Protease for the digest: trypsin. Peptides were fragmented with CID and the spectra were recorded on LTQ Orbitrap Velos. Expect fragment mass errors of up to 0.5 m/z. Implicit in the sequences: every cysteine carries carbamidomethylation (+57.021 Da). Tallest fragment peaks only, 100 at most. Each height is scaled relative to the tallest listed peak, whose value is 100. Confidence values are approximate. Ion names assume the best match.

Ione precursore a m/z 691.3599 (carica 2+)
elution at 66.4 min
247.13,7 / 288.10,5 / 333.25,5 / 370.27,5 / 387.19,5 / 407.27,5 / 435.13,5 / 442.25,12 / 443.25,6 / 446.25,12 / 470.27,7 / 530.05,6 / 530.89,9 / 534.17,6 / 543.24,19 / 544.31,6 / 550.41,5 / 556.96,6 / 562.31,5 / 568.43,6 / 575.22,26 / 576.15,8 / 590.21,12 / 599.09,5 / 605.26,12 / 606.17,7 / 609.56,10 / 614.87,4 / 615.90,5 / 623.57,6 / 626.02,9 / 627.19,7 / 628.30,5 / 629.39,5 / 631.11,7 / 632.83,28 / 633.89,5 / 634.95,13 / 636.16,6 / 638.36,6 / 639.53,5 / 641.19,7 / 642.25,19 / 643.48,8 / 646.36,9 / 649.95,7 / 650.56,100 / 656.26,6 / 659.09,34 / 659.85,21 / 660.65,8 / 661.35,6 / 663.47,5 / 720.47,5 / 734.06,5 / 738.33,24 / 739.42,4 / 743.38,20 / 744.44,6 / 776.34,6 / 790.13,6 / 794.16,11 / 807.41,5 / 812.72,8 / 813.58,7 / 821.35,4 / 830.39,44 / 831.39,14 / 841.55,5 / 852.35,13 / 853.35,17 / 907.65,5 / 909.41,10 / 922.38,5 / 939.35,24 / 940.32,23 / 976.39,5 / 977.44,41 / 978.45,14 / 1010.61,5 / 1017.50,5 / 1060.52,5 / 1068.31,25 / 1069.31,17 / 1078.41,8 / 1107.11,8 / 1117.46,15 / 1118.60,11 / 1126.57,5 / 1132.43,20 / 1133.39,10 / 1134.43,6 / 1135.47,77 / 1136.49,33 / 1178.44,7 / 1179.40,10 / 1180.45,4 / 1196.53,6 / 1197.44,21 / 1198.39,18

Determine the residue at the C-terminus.
K (lysine).

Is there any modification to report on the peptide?
The answer is yes: oxidation on M2 and a heavy SILAC label on K13.

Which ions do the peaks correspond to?
442.25	y4
543.24	y5 +T
642.25	y6 +V
743.38	y7 +T
830.39	y8 +S
977.44	y9 +F
1078.41	y10 +T
1135.47	y11 +G
247.13	b2 +VM(+15.99)
1060.52	y10-H2O
530.89	y10-H2O++
1117.46	y11-H2O
534.17	b5-H2O
821.35	b8-H2O
922.38	b9-H2O
544.31	y5 isotope
744.44	y7 isotope
831.39	y8 isotope
978.45	y9 isotope
1118.60	y11-H2O isotope
1136.49	y11 isotope

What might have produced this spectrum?
VM(+15.99)GTFSTVTSTVK(+8.01)
Assignment confidence: almost certain, 99%